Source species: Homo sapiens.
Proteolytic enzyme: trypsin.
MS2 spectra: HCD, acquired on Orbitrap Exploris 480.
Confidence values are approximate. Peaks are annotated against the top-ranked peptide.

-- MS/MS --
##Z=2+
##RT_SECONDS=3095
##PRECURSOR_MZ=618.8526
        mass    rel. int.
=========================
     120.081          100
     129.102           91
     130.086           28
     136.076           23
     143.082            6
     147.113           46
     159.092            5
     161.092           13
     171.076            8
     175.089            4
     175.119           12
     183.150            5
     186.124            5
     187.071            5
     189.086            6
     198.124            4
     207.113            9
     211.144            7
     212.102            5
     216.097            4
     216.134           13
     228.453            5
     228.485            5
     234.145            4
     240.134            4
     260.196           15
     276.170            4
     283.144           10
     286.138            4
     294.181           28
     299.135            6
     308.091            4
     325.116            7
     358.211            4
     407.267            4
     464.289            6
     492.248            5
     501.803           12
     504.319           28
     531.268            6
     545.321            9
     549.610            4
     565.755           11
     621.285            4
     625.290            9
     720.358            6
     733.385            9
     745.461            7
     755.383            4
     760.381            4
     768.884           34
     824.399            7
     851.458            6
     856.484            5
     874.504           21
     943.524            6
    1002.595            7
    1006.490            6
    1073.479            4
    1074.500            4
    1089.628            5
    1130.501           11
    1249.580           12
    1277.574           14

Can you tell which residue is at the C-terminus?
K, that is, lysine.

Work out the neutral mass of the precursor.
1235.691 Da [(m/z − 1.00728) × 2].

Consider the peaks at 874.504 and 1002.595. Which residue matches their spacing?
The difference is 128.091, which corresponds to lysine (K), residue mass 128.095.

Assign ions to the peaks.
120.081 [imm(F)], 129.102 [y1-18], 130.086 [y1-17], 147.113 [y1], 183.150 [internal LP-28], 198.124 [internal SK-18], 207.113 [a2], 211.144 [internal LP], 216.134 [internal SK], 276.170 [y2-18], 294.181 [y2], 358.211 [internal PIF], 407.267 [y3], 492.248 [b4], 501.803 [y8^2], 504.319 [y4], 545.321 [y9^2], 733.385 [b6], 745.461 [y6], 856.484 [y7-18], 874.504 [y7], 943.524 [b8], 1002.595 [y8], 1089.628 [y9]

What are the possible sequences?
* FSKEQLPIFK (confidence 0.99)

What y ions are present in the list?
y1, y2, y3, y4, y6, y7, y8 and y9.

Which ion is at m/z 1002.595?
The ion at m/z 1002.595 is y8, corresponding to the last 8 residues (KEQLPIFK), charge 1+.

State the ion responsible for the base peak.
The peak at m/z 120.081 is assigned to imm(F), which represents the immonium ion of phenylalanine.